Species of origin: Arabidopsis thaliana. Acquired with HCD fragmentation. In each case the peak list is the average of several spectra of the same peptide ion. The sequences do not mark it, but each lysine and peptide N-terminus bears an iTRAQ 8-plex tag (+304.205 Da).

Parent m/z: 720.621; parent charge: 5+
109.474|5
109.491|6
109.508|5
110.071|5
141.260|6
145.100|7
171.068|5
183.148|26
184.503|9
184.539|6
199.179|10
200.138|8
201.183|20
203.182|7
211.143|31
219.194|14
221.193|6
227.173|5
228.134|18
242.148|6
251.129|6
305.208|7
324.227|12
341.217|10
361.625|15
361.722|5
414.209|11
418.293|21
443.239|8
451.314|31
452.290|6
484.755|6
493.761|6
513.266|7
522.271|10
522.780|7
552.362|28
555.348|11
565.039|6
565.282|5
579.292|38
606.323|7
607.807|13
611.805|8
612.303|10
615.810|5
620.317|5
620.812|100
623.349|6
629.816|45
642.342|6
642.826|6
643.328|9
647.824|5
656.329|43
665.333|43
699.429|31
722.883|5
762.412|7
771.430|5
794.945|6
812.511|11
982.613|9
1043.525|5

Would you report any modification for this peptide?
No modifications to list.

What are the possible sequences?
IHSENTGNTAILNLLPLLQGNVGLIFTK, 0.99

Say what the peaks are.
y1 = 451.314, y2 = 552.362, y3 = 699.429, y4 = 812.511, y6 = 982.613, b1 = 418.293, b2 = 555.348, b4 = 771.430, b5 2+ = 443.239, b6 2+ = 493.761, b7 = 1043.525, b7 2+ = 522.271, b8 2+ = 579.292, b9 2+ = 629.816, b10 2+ = 665.333, b6-H2O 2+ = 484.755, b7-H2O 2+ = 513.266, b9-H2O 2+ = 620.812, b10-H2O 2+ = 656.329, internal LP-CO = 183.148, internal IL-CO = 199.179, internal LN-CO = 200.138, internal LP = 211.143, internal IL = 227.173, internal LN = 228.134, internal LQ = 242.148, internal LLP = 324.227, internal ILN = 341.217, internal PLLQ = 452.290, internal PLLQGN = 623.349, imm. H = 110.071, intact tag = 305.208, b7 2+ M+1 = 522.780

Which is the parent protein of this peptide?
Large ribosomal subunit protein uL10y (RPP0B, Q42112), residues 67 to 94.

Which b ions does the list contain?
b1, b2, b4, b5, b6, b7, b8, b9 and b10.

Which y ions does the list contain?
y1, y2, y3, y4 and y6.

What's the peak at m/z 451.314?
The annotation at m/z 451.314 is y1, which stands for the last residue (K), charge 1+.